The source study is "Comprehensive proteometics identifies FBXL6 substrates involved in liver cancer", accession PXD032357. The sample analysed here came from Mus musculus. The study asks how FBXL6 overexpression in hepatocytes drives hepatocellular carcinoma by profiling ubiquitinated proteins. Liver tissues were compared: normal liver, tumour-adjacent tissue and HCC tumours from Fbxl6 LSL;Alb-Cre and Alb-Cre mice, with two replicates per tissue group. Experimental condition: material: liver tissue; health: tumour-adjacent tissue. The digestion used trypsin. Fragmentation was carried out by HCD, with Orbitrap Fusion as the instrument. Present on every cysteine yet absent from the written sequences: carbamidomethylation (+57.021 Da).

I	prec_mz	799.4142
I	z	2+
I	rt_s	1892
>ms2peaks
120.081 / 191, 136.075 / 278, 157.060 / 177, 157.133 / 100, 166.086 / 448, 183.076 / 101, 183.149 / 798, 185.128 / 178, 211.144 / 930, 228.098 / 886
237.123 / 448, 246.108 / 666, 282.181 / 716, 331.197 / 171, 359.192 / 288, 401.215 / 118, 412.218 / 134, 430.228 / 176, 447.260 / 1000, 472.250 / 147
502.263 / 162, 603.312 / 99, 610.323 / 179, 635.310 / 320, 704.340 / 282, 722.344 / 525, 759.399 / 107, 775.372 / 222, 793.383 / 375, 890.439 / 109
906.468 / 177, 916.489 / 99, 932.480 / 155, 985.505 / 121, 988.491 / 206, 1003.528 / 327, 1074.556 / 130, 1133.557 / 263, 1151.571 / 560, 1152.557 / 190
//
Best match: SSALASK(+114.04)ATGYPLAF
Match confidence: 99%
Chemical formula: C72H112N18O23; Theoretical neutral mass: 1596.8148 Da; Precursor mass error: -0.6 ppm; Explained intensity: 73%; Backbone bonds with an ion: 8 of 14; From protein: Carbamoyl-phosphate synthase [ammonia], mitochondrial (Cps1, Q8C196); Location: 722-736; Species: Mus musculus; Termini: one end was not made by the enzyme
Peak annotations: 120.08 [Imm-F]; 136.08 [Imm-Y]; 157.06 [b2-H2O]; 157.13 [internal-AL-CO]; 166.09 [y1]; 183.15 [internal-PL-CO]; 185.13 [internal-AL]; 211.14 [internal-PL]; 228.10 [b3-H2O]; 237.12 [y2]; 246.11 [b3]; 282.18 [internal-PLA]; 331.20 [a4]; 359.19 [b4]; 401.22 [internal-ASK(+114.04)]; 412.22 [b5-H2O]; 430.23 [b5]; 447.26 [y4]; 472.25 [internal-ASK(+114.04)A]; 502.26 [internal-SK(+114.04)AT]; 610.32 [y5]; 759.40 [b7]; 1133.56 [b11-H2O]; 1151.57 [b11]